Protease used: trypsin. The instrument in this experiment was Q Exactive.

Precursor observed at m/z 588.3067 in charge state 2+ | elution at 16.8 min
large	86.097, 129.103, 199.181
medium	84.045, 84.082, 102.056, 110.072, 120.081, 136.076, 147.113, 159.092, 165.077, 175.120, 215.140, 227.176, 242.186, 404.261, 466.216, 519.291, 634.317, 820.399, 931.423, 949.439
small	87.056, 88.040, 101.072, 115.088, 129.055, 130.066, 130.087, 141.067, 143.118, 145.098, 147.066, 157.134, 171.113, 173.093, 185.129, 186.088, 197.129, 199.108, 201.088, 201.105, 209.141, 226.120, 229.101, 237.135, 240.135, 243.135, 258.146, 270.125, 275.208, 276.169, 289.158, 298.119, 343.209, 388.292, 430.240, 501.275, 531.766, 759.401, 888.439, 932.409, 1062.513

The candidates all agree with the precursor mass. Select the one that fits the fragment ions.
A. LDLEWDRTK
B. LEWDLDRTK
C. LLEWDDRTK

Answer: C, LLEWDDRTK. Count of matched b and y ions: 5 for A, 6 for B and 8 for C.

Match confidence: 99%
Matched peaks:
147.113	y1 +K
404.261	y3 +RT
519.291	y4 +D
634.317	y5 +D
820.399	y6 +W
949.439	y7 +E
531.766	y8^2+ +L
227.176	b2 +LL
129.103	y1-H2O
130.087	y1-NH3
501.275	y4-H2O
931.423	y7-H2O
932.409	y7-NH3
466.216	y7-H2O^2+
199.181	a2
215.140	LE-CO internal
243.135	LE internal
84.045	imm(E-H2O)
84.082	imm(K-NH3)
86.097	imm(L/I)
88.040	imm(D)
102.056	imm(E)
159.092	imm(W)